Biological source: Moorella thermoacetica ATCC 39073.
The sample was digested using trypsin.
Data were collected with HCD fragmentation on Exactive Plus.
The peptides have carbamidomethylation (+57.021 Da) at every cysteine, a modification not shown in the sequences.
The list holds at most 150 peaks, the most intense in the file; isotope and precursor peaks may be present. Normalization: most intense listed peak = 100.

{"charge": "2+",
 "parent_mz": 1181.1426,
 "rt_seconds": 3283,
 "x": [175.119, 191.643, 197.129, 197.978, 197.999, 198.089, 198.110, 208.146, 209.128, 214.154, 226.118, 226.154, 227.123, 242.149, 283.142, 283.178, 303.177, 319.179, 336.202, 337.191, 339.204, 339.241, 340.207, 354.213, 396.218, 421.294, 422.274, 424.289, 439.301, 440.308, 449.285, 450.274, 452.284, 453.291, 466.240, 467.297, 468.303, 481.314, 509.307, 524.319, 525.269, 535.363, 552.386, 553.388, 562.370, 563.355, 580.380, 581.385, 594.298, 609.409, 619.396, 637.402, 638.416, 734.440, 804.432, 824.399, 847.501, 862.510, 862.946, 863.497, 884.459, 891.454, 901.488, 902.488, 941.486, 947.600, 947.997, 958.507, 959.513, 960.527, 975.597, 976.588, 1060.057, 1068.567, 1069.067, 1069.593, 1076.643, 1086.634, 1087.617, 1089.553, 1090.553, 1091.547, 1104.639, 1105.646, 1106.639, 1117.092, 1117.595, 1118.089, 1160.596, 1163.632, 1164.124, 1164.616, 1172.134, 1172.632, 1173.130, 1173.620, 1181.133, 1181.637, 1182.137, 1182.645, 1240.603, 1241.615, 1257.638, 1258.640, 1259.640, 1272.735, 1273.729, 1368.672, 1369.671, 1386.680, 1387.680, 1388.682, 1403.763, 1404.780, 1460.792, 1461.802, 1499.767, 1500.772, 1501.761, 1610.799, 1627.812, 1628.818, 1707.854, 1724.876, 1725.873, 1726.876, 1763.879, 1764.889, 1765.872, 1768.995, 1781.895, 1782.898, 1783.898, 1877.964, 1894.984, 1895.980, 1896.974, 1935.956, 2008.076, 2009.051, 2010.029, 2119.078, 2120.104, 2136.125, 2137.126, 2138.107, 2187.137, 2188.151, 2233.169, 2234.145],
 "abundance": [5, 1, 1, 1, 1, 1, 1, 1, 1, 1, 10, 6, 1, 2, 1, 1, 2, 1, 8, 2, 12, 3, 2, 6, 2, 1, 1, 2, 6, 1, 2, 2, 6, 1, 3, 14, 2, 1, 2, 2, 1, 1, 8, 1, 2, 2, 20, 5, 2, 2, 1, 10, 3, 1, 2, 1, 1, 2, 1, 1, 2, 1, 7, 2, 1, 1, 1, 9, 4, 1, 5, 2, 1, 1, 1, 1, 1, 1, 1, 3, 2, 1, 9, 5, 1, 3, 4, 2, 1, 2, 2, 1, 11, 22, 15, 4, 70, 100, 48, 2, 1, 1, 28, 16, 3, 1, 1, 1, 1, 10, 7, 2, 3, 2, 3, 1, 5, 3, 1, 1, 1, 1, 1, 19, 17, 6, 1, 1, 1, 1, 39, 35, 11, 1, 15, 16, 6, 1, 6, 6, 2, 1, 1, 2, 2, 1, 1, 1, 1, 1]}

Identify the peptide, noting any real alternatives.
KPQIIGPQIEPAMGPPLQYQR (confidence 0.99)

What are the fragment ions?
1181.637 = precursor++ isotope; 1181.133 = precursor++; 1182.137 = precursor++ 2nd isotope; 1781.895 = y16; 1782.898 = y16 isotope; 1257.638 = y11; 1172.632 = precursor-NH3++; 580.380 = b5; 1724.876 = y15; 1725.873 = y15 isotope; 1258.640 = y11 isotope; 1895.980 = y17 isotope; 1173.130 = precursor-NH3++ isotope; 1894.984 = y17; 467.297 = b4; 339.204 = int. PQI; 1783.898 = y16 2nd isotope; 1172.134 = precursor-H2O++; 1386.680 = y12; 637.402 = b6; 226.118 = int. PQ; 958.507 = y8; 1104.639 = b10; 336.202 = b3-H2O; 552.386 = a5; 1387.680 = y12 isotope; 901.488 = y7; 452.284 = int. PQII; 226.154 = b2; 1896.974 = y17 2nd isotope; 2008.076 = y18; 1726.876 = y15 2nd isotope; 439.301 = a4; 354.213 = b3; 175.119 = y1; 1105.646 = b10 isotope; 581.385 = b5 isotope; 975.597 = b9; 1499.767 = y13; 1117.595 = y20++ isotope; 959.513 = y8 isotope; 1500.772 = y13 isotope; 1259.640 = y11 2nd isotope; 1117.092 = y20++; 1403.763 = b13; 1089.553 = y9; 1460.792 = b14; 466.240 = y3; 862.510 = b8; 562.370 = b5-H2O; 449.285 = b4-H2O; 509.307 = int. PQIIG; 468.303 = b4 isotope; 902.488 = y7 isotope; 450.274 = b4-NH3; 594.298 = y4; 242.149 = int. QI; 1388.682 = y12 2nd isotope; 1090.553 = y9 isotope; 563.355 = b5-NH3; 2137.126 = y19 isotope; 303.177 = y2; 1118.089 = y20++ 2nd isotope; 340.207 = int. PQI isotope; 609.409 = a6; 804.432 = y6; 1182.645 = precursor++ 3rd isotope; 884.459 = y7-NH3; 2136.125 = y19; 1627.812 = y14; 214.154 = int. QI-CO; 1764.889 = y16-H2O isotope; 1160.596 = y10; 1240.603 = y11-NH3; 283.142 = int. GPQ; 947.600 = a9; 941.486 = y8-NH3; 553.388 = a5 isotope; 1628.818 = y14 isotope; 1461.802 = b14 isotope; 209.128 = b2-NH3; 1369.671 = y12-H2O isotope; 208.146 = b2-H2O; 453.291 = int. PQII isotope; 1272.735 = b12; 440.308 = a4 isotope; 1707.854 = y15-NH3; 1069.067 = y19++ isotope; 1610.799 = y14-NH3; 1368.672 = y12-H2O; 891.454 = y16++; 1087.617 = b10-NH3; 1068.567 = y19++; 619.396 = b6-H2O; 2233.169 = y20; 1086.634 = b10-H2O; 1273.729 = b12 isotope; 1241.615 = y11-NH3 isotope; 227.123 = int. PQ isotope; 1763.879 = y16-H2O; 1076.643 = a10; 862.946 = y15++; 947.997 = y17++; 1877.964 = y17-NH3; 1091.547 = y9 2nd isotope; 1060.057 = y19-NH3++

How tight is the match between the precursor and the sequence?
Computed m/z 1181.1410, giving +1.3 ppm error.

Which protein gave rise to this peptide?
Oxalate oxidoreductase subunit alpha (Moth_1592, Q2RI41), residues 204 to 224; the same sequence is also encoded elsewhere (other genes: 1).

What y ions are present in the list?
y1, y2, y3, y4, y6, y7, y8, y9, y10, y11, y12, y13, y14, y15, y16, y17, y18, y19 and y20.

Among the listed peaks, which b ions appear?
b2, b3, b4, b5, b6, b8, b9, b10, b12, b13 and b14.